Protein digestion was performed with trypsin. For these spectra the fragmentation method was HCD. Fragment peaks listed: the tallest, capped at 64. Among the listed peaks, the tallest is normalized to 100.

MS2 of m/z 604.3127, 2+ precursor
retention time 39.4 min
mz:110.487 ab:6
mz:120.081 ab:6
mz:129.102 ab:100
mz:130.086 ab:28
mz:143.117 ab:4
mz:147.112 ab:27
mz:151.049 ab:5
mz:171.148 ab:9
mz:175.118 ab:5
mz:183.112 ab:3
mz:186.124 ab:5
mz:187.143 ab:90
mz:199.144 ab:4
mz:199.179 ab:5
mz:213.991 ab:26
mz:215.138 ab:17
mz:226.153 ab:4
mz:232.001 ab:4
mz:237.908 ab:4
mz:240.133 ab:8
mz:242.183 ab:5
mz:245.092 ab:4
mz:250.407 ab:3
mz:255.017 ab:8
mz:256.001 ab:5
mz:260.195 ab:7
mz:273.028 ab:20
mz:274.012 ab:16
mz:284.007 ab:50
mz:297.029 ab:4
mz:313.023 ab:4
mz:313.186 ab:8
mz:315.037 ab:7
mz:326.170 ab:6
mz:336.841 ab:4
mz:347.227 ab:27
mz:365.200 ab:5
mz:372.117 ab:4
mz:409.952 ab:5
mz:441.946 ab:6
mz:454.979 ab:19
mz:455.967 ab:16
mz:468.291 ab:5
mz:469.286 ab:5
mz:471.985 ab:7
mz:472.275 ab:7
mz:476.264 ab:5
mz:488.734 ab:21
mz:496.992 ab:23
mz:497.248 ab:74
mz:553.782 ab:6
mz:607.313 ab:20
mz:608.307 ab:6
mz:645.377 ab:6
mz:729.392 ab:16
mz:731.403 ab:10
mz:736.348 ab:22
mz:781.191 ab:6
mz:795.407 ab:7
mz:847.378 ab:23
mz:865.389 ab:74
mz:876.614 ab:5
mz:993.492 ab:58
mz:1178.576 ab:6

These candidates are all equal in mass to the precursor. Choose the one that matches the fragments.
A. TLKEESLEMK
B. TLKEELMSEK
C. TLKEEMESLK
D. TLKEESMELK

Answer: C

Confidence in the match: very strong
Ions assigned:
147.112  y1
260.195  y2
347.227  y3
476.264  y4
607.313  y5
736.348  y6
865.389  y7
993.492  y8
497.248  y8^2
553.782  y9^2
215.138  b2
472.275  b4
129.102  y1-H2O
130.086  y1-NH3
242.183  y2-H2O
847.378  y7-H2O
488.734  y8-NH3^2
187.143  a2